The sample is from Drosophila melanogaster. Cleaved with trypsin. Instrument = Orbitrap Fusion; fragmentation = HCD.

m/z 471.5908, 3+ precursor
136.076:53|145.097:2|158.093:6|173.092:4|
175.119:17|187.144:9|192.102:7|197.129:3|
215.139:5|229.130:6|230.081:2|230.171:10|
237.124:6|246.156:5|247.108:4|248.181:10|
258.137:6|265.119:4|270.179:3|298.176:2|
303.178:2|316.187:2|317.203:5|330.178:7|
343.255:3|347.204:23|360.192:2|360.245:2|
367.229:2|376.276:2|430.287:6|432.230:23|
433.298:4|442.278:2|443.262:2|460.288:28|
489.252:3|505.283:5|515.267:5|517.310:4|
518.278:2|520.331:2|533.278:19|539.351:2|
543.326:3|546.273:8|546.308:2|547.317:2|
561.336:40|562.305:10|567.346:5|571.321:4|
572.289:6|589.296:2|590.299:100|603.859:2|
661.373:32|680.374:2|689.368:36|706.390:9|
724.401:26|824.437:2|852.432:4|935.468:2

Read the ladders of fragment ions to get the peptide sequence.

The neutral mass calculated from the precursor m/z 471.5908 and charge 3+ is 1411.751 Da.

Series: y; read from: C-terminus; start: water plus a proton (19.018):
y1 175.119: +156.101 = R
y2 246.156: +71.037 = A
y3 347.204: +101.048 = T
y4 460.288: +113.084 = L/I
y5 561.336: +101.048 = T
y6 724.401: +163.065 = Y
Subtracting the last y ion from MH+: 688.36 = a stretch of undetermined residues

b ladder, read from the N-terminal end, beginning with a proton (1.007):
b1 317.203: +316.196 = S with the terminal +229.16
b2 432.230: +115.027 = D
b3 533.278: +101.048 = T
b4 590.299: +57.021 = G
b5 689.368: +99.069 = V
b6 852.432: +163.064 = Y

Spectrum assigned to [TMT6plex]-SDTGVYTLTAR (calc. 1411.751 Da). The mass differences alone cannot distinguish L from I.

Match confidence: 0.99
Fragment assignments:
m/z 136.076: imm(Y)
m/z 145.097: internal TA-CO
m/z 158.093: y1-NH3
m/z 173.092: internal TA
m/z 175.119: y1
m/z 187.144: internal TL-CO
m/z 197.129: internal TL-H2O
m/z 215.139: internal TL
m/z 229.130: y2-NH3
m/z 230.171: whole tag
m/z 237.124: internal YT-CO
m/z 246.156: y2
m/z 247.108: internal YT-H2O
m/z 265.119: internal YT
m/z 298.176: internal TLT-H2O
m/z 316.187: internal TLT
m/z 317.203: b1
m/z 330.178: y3-NH3
m/z 347.204: y3
m/z 432.230: b2
m/z 442.278: y4-H2O
m/z 443.262: y4-NH3
m/z 460.288: y4
m/z 505.283: a3
m/z 515.267: b3-H2O
m/z 533.278: b3
m/z 543.326: y5-H2O
m/z 561.336: y5
m/z 562.305: a4
m/z 572.289: b4-H2O
m/z 590.299: b4
m/z 661.373: a5
m/z 689.368: b5
m/z 706.390: y6-H2O
m/z 724.401: y6
m/z 824.437: a6
m/z 852.432: b6
m/z 935.468: b7-H2O